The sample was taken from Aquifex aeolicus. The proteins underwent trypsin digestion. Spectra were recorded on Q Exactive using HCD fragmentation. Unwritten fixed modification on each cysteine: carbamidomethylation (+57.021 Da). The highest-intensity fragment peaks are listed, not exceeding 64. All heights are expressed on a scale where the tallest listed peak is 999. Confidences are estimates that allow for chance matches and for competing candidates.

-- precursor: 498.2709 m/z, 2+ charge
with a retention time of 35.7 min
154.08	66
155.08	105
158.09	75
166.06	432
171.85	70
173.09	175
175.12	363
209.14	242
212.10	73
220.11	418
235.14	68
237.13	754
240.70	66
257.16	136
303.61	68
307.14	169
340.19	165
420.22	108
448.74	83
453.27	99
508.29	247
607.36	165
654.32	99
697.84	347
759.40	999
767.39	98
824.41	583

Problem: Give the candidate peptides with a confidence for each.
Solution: VHPIELCK - 0.98

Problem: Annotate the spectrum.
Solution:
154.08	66 [none]
155.08	105 [none]
158.09	75 [none]
166.06	432 [none]
171.85	70 [none]
173.09	175 [none]
175.12	363 [none]
209.14	242 [a2]
212.10	73 [none]
220.11	418 [none]
235.14	68 [none]
237.13	754 [b2]
240.70	66 [none]
257.16	136 [none]
303.61	68 [none]
307.14	169 [y2]
340.19	165 [int PIE]
420.22	108 [y3]
448.74	83 [y7++]
453.27	99 [int PIEL]
508.29	247 [none]
607.36	165 [none]
654.32	99 [none]
697.84	347 [none]
759.40	999 [y6]
767.39	98 [none]
824.41	583 [none]

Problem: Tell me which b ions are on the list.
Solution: b2.

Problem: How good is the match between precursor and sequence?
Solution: m/z (calc) = 498.2708; error = +0.3 ppm.